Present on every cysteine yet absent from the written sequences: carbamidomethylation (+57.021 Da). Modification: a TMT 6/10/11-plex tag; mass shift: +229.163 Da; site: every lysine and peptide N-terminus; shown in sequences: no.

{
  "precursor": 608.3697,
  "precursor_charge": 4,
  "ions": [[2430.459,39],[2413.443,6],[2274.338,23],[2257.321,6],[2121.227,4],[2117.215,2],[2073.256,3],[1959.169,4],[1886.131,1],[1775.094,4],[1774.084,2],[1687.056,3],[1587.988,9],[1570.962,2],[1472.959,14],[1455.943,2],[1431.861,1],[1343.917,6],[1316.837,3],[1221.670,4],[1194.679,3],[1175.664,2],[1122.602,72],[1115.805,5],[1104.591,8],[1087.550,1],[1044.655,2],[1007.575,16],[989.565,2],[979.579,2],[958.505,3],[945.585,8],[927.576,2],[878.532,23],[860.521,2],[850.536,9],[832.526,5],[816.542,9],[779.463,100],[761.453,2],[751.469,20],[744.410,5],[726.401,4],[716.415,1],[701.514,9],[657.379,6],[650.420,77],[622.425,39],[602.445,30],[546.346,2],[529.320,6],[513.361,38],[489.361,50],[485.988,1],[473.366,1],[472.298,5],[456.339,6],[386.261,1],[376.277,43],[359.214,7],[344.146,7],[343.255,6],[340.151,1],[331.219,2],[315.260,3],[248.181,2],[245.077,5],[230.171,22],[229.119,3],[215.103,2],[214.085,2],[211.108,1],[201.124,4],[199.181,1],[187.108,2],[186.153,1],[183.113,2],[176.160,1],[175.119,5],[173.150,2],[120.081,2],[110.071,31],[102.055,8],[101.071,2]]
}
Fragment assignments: 2430.46 is parent, 230.17 is whole tag, 1472.96 is y8, 1587.99 is y9, 102.06 is Imm-E, 359.21 is b1, 1343.92 is y7, 529.32 is b3, 657.38 is b4, 744.41 is b5, 175.12 is y1, 472.30 is b2, 1115.81 is y5, 1959.17 is y13, 1775.09 is y11+i, 726.40 is b5-H2O, 958.51 is b7, 1687.06 is y10, 1570.96 is y9-NH3, 1774.08 is y11, 331.22 is a1, 101.07 is Imm-Q, 1455.94 is y8-NH3, 1087.55 is b8, 716.42 is a5
Putative peptide: EIGQSVDEVEKLIKR
Confidence: 90%
PTMs: only the fixed ones; Theoretical neutral mass: 2429.4462 Da; Matched intensity: 19%

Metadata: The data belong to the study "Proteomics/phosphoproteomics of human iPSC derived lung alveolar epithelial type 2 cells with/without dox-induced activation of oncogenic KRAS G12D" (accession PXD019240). The sample was taken from Homo sapiens. Sample details: strain: iPSC line with NKX2-1 GFP and SFTPC tdTomato reporters; material: iPSC-derived alveolar epithelial type 2 cells; genotype: doxycycline-inducible KRAS G12D in AAVS1; extract: whole proteome; tmt mix: doxycycline vs vehicle. Protease for the digest: trypsin. Data acquired on Q Exactive HF-X. Fragments with a clear isotope pattern were recalculated as singly charged ions.